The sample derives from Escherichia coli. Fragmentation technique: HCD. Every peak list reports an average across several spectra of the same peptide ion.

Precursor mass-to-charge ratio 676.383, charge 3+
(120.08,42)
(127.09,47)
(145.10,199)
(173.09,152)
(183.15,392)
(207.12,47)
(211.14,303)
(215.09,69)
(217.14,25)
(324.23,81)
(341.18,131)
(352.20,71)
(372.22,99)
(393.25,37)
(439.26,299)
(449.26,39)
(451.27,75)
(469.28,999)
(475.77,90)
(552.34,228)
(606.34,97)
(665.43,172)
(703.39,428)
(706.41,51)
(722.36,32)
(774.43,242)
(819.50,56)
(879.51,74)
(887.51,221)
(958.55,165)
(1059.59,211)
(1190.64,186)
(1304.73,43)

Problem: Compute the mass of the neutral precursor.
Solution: In daltons, 2026.127, from (m/z − 1.00728) × 3.

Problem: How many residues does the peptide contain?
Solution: Number of residues: 19.

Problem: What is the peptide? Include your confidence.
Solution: ATPLLDLIMTALAPHPPQK
Match probability: 99%
Runners-up: none

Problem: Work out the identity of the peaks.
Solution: 372.22 [y3+]; 469.28 [y4+]; 606.34 [y5+]; 703.39 [y6+]; 352.20 [y6++]; 774.43 [y7+]; 887.51 [y8+]; 958.55 [y9+]; 1059.59 [y10+]; 1190.64 [y11+]; 879.51 [y16++]; 173.09 [b2+]; 451.27 [y4-H2O+]; 706.41 [b7-H2O+]; 819.50 [b8-H2O+]; 145.10 [a2+]; 183.15 [int PL-CO]; 211.14 [int PL]; 324.23 [int PLL]; 439.26 [int PLLD]; 552.34 [int PLLDL]; 665.43 [int PLLDLI]

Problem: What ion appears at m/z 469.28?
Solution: m/z 469.28, ion y4+, the last 4 residues (PPQK), charge 1+.